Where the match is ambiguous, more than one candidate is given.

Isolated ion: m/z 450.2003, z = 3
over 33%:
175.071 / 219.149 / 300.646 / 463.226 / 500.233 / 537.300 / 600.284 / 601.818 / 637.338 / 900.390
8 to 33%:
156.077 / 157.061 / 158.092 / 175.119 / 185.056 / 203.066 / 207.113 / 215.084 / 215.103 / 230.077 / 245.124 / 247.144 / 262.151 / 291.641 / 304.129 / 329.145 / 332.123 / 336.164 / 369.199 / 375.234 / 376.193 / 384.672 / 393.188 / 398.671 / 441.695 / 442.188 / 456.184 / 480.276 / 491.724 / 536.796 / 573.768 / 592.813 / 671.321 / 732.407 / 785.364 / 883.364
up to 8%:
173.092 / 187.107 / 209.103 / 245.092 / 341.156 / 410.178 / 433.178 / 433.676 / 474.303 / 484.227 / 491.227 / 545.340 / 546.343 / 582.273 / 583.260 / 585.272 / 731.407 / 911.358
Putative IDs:
#1 DSFVDNAHSNSR | firm, 99%
Modified residues: none | Molecular formula: C54H81N19O22 | Precursor error: -1.0 ppm | Cleavages seen: 10 of 11 | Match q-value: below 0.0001 | From protein: Porin domain-containing protein (SPO2290, Q5LR41) | Position in protein: 57-68 | Taxon: Ruegeria pomeroyi | Precursor neutral mass: 1347.579 Da
Annotated peaks:
| m/z | ion |
|---|---|
| 158.092 | y1-NH3 |
| 175.071 | a2 |
| 175.119 | y1 |
| 185.056 | b2-H2O |
| 187.107 | int. VD-CO |
| 203.066 | b2 |
| 209.103 | int. AH |
| 215.103 | int. VD |
| 219.149 | int. FV-CO |
| 230.077 | int. DN |
| 245.124 | y2-NH3 |
| 247.144 | int. FV |
| 262.151 | y2 |
| 291.641 | y5-H2O++ |
| 300.646 | y5++ |
| 329.145 | int. VDN |
| 332.123 | b3-H2O |
| 336.164 | y6++ |
| 376.193 | y3 |
| 384.672 | y7-NH3++ |
| 393.188 | y7++ |
| 410.178 | int. NAHS |
| 441.695 | y8-H2O++ |
| 442.188 | y8-NH3++ |
| 463.226 | y4 |
| 491.227 | y9-H2O++ |
| 491.724 | y9-NH3++ |
| 500.233 | y9++ |
| 573.768 | y10++ |
| 582.273 | y5-H2O |
| 583.260 | y5-NH3 |
| 600.284 | y5 |
| 671.321 | y6 |
| 785.364 | y7 |
| 883.364 | y8-NH3 |
| 900.390 | y8 |

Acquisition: The study's record names Alteromonas macleodii and Ruegeria pomeroyi DSS-3. Recorded for this sample: strain: DSS-3; material: cells; medium: glucose + acetate. Enzyme: trypsin. The instrument was Orbitrap Fusion.